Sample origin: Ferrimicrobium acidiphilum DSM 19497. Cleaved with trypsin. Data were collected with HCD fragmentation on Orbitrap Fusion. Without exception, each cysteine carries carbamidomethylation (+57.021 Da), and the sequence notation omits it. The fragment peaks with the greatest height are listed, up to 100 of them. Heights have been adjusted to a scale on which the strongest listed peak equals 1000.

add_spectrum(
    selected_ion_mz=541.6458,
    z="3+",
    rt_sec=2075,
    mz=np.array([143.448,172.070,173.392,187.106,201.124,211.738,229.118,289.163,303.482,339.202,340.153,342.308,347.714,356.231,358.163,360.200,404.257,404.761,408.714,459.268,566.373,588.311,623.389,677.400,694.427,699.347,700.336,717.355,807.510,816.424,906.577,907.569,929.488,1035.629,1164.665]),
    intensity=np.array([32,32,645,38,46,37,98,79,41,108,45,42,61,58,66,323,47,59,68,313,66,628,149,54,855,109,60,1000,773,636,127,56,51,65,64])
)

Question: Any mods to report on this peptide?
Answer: Negative.

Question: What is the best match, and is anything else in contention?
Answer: KNLPIGAIVEEVANR, probability 0.99

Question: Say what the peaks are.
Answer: 289.163: y2 +NR, 360.200: y3 +A, 459.268: y4 +V, 588.311: y5 +E, 717.355: y6 +E, 816.424: y7 +V, 408.714: y7++, 356.231: b3 +KNL, 566.373: b5 +PI, 623.389: b6 +G, 694.427: b7 +A, 347.714: b7++, 807.510: b8 +I, 404.257: b8++, 906.577: b9 +V, 1035.629: b10 +E, 1164.665: b11 +E, 699.347: y6-H2O, 339.202: b3-NH3, 677.400: b7-NH3, 201.124: int(VE-CO), 229.118: int(VE), 340.153: int(VEE-H2O), 358.163: int(VEE)

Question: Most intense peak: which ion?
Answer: Ion y6 is the peak at m/z 717.355: the last 6 residues (EEVANR), charge 1+.